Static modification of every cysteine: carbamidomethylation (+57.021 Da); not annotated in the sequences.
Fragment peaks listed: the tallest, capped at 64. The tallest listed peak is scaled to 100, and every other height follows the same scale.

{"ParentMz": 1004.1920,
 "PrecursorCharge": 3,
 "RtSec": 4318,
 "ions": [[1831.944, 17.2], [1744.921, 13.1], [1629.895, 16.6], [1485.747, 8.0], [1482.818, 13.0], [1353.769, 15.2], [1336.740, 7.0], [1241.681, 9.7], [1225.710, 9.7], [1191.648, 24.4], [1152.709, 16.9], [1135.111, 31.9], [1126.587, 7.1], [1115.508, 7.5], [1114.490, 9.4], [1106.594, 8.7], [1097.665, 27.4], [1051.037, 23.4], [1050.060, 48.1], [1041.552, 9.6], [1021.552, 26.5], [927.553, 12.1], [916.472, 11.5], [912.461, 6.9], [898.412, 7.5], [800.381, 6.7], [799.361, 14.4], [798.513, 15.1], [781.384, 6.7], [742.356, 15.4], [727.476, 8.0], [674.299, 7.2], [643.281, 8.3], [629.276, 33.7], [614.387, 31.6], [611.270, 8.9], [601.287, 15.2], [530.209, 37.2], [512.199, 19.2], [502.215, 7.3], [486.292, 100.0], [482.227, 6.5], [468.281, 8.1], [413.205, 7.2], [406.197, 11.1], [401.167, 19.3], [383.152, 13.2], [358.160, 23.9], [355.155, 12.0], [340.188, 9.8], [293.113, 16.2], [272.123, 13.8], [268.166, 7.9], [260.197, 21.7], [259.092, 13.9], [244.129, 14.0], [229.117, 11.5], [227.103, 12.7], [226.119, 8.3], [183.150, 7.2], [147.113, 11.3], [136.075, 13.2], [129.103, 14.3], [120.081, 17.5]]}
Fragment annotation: 147.113 y1 +K, 260.197 y2 +L, 486.292 y4 +PE, 614.387 y5 +K, 727.476 y6 +L, 798.513 y7 +A, 927.553 y8 +E, 1097.665 y10 +GL, 1225.710 y11 +Q, 1353.769 y12 +Q, 1482.818 y13 +E, 1629.895 y14 +F, 1744.921 y15 +D, 1831.944 y16 +S, 916.472 y16^2, 1021.552 y18^2 +PL, 1050.060 y19^2 +G, 1106.594 y20^2 +L, 1135.111 y21^2 +G, 1191.648 y22^2 +L, 272.123 b3 +N[Deamidated]GV, 401.167 b4 +E, 530.209 b5 +E, 629.276 b6 +V, 742.356 b7 +L, 912.461 b9 +GL, 129.103 y1-H2O, 468.281 y4-H2O, 1336.740 y12-NH3, 1041.552 y19-NH3^2, 1126.587 y21-NH3^2, 383.152 b4-H2O, 512.199 b5-H2O, 611.270 b6-H2O, 781.384 b8-H2O, 244.129 a3, 502.215 a5, 601.287 a6, 227.103 PE internal, 229.117 VE internal, 259.092 EE internal, 268.166 LGP internal, 340.188 PEL internal, 358.160 VEE internal, 413.205 PLSD internal, 120.081 Imm-F
Top hit: N[Deamidated]GVEEVLGLGPLSDFEQQGLEALKPELK
Chance of being right: 0.98
Modifications: deamidation on N1
Chemical formula: C134H216N32O46
Calculated mass: 3009.5546 Da
Share of listed intensity explained: 81%
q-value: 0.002
Protein's organism: Olea europaea
Residues whose order the peaks leave open: N1-V3, P11-L12, G19-L20, P25-E26

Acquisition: The sample was taken from Olea europaea subsp. europaea. The sample: strain: cultivar Galega vulgar, embryogenic line; material: conditioned culture medium (secretome). The sample was digested using trypsin. MS used: Orbitrap Exploris 240.